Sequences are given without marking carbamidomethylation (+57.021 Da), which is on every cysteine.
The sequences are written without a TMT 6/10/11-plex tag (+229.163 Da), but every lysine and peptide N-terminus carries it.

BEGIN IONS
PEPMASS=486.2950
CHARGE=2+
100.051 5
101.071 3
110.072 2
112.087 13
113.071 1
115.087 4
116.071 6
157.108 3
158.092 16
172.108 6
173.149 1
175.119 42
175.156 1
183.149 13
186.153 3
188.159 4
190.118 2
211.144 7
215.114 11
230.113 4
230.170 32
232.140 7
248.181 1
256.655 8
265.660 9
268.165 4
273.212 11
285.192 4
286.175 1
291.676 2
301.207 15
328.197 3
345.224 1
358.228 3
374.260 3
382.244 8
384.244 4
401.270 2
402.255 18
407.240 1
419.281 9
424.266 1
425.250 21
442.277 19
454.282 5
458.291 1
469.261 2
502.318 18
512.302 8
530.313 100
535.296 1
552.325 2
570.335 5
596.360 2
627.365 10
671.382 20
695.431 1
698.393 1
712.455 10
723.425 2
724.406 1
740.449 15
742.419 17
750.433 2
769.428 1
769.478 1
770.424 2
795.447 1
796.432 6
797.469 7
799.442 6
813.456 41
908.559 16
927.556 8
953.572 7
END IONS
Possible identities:
1) ATQPLGR: confident
Modifications: only the fixed ones
Molecular formula: C39[13C]4H75N12[15N]O12
Calculated mass: 970.5763 Da
Precursor mass error: -0.8 ppm
Matched intensity: 68%
Bond coverage: 6 of 6
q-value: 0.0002
Protein: Transcription-repair-coupling factor (mfd, Q99WA0)
Position in protein: 1120-1126
Precursor neutral mass: 970.575 Da
Residues whose order the peaks leave open: none
Assigned peaks:
mz,ion
175.119,y1
232.140,y2
345.224,y3
442.277,y4
570.335,y5
671.382,y6
301.207,b1
402.255,b2
530.313,b3
627.365,b4
740.449,b5
797.469,b6
157.108,y1-H2O
158.092,y1-NH3
215.114,y2-NH3
328.197,y3-NH3
424.266,y4-H2O
425.250,y4-NH3
384.244,b2-H2O
512.302,b3-H2O
723.425,b5-NH3
273.212,a1
374.260,a2
502.318,a3
712.455,a5
769.478,a6
183.149,int PL-CO
211.144,int PL
230.113,int TQ
268.165,int PLG
101.071,immonium Q
112.087,immonium R-NH3
230.170,tag ion

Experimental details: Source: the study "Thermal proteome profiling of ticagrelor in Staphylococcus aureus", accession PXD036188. organism=Staphylococcus aureus. Recorded for this sample: tmt mix: ticagrelor doses and temperatures (2D thermal proteome profiling). Protein digestion was performed with trypsin. Measured on Q Exactive.